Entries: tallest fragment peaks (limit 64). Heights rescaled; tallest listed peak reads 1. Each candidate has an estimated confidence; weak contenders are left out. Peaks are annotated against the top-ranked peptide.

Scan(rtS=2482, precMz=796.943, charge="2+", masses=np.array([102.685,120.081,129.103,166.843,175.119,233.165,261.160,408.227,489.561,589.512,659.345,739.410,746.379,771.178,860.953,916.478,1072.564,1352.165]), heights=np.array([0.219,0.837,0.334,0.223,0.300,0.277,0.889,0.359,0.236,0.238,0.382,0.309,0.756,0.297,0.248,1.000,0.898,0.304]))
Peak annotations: 175.119 = y1 | 659.345 = y7 | 746.379 = y8 | 916.478 = y10 | 1072.564 = y12 | 261.160 = b2 | 408.227 = b3 | 233.165 = a2 | 120.081 = immonium F
Plausible peptides:
#1 FLFLGVGISGGELGAR, probability 90%
PTMs: none | Chemical formula: C74H117N19O20 | Calculated mass: 1591.8722 Da | Intensity explained: 70% | Bonds covered: 7 of 15 | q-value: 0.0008 | From protein: 6-phosphogluconate dehydrogenase, decarboxylating (H312_03375, A0A059EW14) | Protein positions: 118-133 | Protein's organism: Anncaliia algerae | Measured neutral mass: 1591.871 Da | Order taken from the database: F1-L2, G5-V6, G7-I8, G10-A15

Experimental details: Source species: Anncaliia algerae. Spores germinated 2 h at 20 °C; polar tubes sonicated and purified by centrifugation; proteins extracted (total SDS/DTT, SDS, or sequential SDS then DTT), trypsin digested; nano-LC C18, Q Exactive HF-X, data-dependent acquisition, Mascot search. Experimental condition: material: purified polar tubes from germinated spores; extract: total extract: 2.5% SDS with 100 mM DTT. Digestion was done with trypsin. Which fragmentation method? HCD.